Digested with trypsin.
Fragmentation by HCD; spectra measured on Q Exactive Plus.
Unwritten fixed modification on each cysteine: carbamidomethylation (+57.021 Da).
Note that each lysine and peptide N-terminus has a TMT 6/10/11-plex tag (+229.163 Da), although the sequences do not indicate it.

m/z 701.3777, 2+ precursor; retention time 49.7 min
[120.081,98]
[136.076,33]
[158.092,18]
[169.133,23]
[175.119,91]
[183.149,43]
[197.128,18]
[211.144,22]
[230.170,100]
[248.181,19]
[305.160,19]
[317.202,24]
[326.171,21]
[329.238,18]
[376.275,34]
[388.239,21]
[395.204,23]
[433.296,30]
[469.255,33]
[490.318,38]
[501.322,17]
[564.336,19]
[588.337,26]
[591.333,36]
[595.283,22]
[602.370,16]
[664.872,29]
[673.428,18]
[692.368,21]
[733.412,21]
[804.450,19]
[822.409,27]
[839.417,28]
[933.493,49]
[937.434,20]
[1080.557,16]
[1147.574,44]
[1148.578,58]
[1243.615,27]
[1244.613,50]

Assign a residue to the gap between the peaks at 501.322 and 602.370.
Measured gap 101.048 versus residue mass 101.048: a match to threonine (T).

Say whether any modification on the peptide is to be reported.
Nope.

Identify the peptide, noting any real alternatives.
  SALTMAEFFR [near certain, 99%]

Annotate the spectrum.
F immonium	120.08
y1-NH3	158.09
y1	175.12
whole tag	230.17
y2-NH3	305.16
b1	317.20
b2	388.24
y3	469.26
b3	501.32
b4	602.37
parent-H2O^2	692.37
b5	733.41
b6	804.45
b7	933.49
b8	1080.56

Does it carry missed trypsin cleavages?
None present.

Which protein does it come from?
ATP synthase subunit beta (atpD, A0ABX6NJM0), residues 241 to 250.

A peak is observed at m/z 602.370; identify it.
That's b4 at m/z 602.370, in other words the first 4 residues (SALT), charge 1+.